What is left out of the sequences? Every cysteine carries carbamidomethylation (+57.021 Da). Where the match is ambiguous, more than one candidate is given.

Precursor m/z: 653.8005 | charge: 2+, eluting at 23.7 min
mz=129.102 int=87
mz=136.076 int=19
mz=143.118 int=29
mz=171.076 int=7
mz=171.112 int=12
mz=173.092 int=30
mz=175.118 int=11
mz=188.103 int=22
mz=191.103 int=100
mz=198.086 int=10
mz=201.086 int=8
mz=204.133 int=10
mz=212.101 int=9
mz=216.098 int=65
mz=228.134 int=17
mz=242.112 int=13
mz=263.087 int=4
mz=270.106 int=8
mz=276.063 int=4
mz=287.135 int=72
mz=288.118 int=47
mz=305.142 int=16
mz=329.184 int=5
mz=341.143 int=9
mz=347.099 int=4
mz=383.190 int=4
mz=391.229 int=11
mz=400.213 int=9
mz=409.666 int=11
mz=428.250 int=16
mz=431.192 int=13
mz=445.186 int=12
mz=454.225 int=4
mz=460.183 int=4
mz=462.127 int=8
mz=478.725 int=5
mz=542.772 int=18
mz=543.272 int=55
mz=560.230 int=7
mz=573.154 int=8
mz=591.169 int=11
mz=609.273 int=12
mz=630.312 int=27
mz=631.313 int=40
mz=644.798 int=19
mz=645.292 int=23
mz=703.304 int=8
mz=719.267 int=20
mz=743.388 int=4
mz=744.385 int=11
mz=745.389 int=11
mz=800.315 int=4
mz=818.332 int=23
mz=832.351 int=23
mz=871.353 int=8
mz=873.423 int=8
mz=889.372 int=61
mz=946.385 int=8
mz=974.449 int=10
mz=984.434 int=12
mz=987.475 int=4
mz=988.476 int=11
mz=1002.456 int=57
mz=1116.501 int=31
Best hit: GLKEDCDALNTA
Confidence: 99%
Modified residues: only the fixed ones; Formula: C52H87N15O22S; Precursor mass error: -0.5 ppm; Cleavages seen: 9 of 11; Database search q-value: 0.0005; Taxon: Psylliodes chrysocephalus; Precursor neutral mass: 1305.586 Da; Order taken from the database: G1-L2, K3-E4
Peak annotations: a2 143.118; b2 171.112; y2-H2O 173.092; int NT-CO 188.103; y2 191.103; int NT-H2O 198.086; int NT 216.098; int LN 228.134; int DC 276.063; y3-H2O 287.135; y3-NH3 288.118; y3 305.142; int CDA 347.099; y4-H2O 400.213; b7++ 409.666; b4 428.250; b8++ 445.186; int CDAL 460.183; int DCDA 462.127; b5 543.272; y10-NH3++ 560.230; b11++ 609.273; p-H2O++ 644.798; p-NH3++ 645.292; b6 703.304; b7-H2O 800.315; b7 818.332; b8-H2O 871.353; b8 889.372; b9-H2O 984.434; b9 1002.456; b10 1116.501

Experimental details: The sample was sourced from Psylliodes chrysocephalus. The sample: material: whole body, adult females (pool of 4). Enzymatic digestion was performed using trypsin. These are HCD spectra acquired on Q Exactive.